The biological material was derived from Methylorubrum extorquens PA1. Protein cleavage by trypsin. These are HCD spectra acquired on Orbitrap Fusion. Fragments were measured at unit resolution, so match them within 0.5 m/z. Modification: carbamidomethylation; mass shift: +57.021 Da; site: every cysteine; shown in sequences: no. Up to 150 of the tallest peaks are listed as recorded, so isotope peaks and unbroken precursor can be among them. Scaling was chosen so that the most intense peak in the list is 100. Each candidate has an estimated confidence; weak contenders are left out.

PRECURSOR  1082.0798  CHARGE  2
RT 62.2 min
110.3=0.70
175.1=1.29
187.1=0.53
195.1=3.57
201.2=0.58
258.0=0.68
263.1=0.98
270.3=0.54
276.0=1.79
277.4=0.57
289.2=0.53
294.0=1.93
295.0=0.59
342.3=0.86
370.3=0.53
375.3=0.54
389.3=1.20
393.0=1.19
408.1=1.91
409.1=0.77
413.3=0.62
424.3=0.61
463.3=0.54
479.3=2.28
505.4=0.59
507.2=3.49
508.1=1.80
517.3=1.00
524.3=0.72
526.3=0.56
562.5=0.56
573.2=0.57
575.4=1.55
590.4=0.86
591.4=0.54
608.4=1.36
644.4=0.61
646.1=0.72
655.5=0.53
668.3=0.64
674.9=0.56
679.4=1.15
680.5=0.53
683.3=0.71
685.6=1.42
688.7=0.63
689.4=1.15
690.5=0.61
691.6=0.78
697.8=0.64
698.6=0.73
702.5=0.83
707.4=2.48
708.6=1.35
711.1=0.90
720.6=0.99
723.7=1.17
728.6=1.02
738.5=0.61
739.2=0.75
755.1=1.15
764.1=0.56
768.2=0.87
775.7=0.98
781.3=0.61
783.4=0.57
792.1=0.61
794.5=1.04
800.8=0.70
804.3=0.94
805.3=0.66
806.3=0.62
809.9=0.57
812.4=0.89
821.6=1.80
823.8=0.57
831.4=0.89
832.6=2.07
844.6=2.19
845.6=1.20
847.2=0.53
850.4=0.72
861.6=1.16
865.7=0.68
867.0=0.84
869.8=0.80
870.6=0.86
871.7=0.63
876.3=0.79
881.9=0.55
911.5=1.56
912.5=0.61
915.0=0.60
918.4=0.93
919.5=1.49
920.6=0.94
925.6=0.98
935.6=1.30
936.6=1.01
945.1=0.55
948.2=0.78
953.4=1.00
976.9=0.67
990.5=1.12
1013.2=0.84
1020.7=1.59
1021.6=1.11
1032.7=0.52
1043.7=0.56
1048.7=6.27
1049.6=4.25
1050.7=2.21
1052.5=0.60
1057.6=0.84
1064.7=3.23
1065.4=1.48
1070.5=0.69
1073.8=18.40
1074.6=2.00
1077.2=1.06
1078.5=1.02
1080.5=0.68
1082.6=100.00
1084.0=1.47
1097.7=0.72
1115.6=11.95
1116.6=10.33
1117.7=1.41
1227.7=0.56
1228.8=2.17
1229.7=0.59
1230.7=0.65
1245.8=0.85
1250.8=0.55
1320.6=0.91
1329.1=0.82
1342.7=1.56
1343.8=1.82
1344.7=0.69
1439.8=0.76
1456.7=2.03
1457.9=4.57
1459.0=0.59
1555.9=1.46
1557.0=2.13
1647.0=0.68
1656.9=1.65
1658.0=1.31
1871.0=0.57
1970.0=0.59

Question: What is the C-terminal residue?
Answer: R (arginine).

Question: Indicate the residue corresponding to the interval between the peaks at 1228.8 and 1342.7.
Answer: The peaks are 113.9 apart, matching asparagine (N) with residue mass 114.0.

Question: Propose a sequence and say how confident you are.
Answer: {"HGVNVTVNNLPVSGSIGETLR": "almost certain, 99%"}

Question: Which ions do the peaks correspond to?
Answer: {"1115.6": "y11", "1116.6": "y11 isotope", "1048.7": "b10", "1457.9": "b15-H2O", "1049.6": "b10 isotope", "195.1": "b2", "507.2": "b5", "707.4": "b7", "479.3": "a5", "1228.8": "y12", "832.6": "y8", "1456.7": "y14", "294.0": "b3", "408.1": "b4", "821.6": "b8", "276.0": "b3-H2O", "1656.9": "y16", "1342.7": "y13", "575.4": "y5", "919.5": "y9", "1555.9": "y15", "608.4": "b6", "708.6": "b7 isotope", "1658.0": "y16 isotope", "175.1": "y1", "389.3": "y3", "679.4": "a7", "689.4": "b7-H2O", "920.6": "y9 isotope", "804.3": "b8-NH3", "918.4": "b9-NH3", "590.4": "b6-H2O", "1439.8": "y14-NH3", "1097.7": "y11-H2O", "690.5": "b7-H2O isotope", "1229.7": "y12 isotope", "1459.0": "b15-H2O isotope", "1227.7": "b12-NH3", "270.3": "y2-H2O"}